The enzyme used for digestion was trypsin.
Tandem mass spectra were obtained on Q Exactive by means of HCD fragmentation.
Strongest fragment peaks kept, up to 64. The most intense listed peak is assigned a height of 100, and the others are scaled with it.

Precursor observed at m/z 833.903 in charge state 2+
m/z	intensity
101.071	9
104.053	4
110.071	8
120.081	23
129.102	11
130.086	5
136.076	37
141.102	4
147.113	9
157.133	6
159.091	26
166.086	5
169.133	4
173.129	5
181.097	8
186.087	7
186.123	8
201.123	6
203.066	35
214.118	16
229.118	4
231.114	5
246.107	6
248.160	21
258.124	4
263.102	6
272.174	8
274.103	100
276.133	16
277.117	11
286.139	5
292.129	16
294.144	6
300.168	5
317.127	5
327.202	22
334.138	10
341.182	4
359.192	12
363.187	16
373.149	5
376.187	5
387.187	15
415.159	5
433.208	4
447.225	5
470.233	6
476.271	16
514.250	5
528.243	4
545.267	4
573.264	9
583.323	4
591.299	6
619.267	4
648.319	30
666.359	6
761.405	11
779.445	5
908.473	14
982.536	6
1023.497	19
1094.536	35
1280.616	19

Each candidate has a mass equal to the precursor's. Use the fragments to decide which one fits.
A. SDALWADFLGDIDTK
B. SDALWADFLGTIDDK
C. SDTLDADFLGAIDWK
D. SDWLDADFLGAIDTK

The answer is A. Looking at matched b and y ions, we get 15 for A, 12 for B, 2 for C and 5 for D.

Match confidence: 99%
Interpreted peaks: 120.08 = imm F | 129.10 = y1-H2O | 130.09 = y1-NH3 | 147.11 = y1 | 159.09 = imm W | 201.12 = int. DI-CO | 203.07 = b2 | 229.12 = int. DI | 246.11 = a3 | 248.16 = y2 | 258.12 = int. WA | 263.10 = int. DF | 272.17 = int. LW-CO | 274.10 = b3 | 286.14 = int. LGD | 300.17 = int. LW | 334.14 = int. ADF | 359.19 = a4 | 363.19 = y3 | 373.15 = int. WAD | 376.19 = int. DFL | 387.19 = b4 | 433.21 = int. DFLG | 447.23 = int. ADFL | 476.27 = y4 | 573.26 = b5 | 591.30 = y5 | 648.32 = y6 | 761.41 = y7 | 908.47 = y8 | 1023.50 = y9 | 1094.54 = y10 | 1280.62 = y11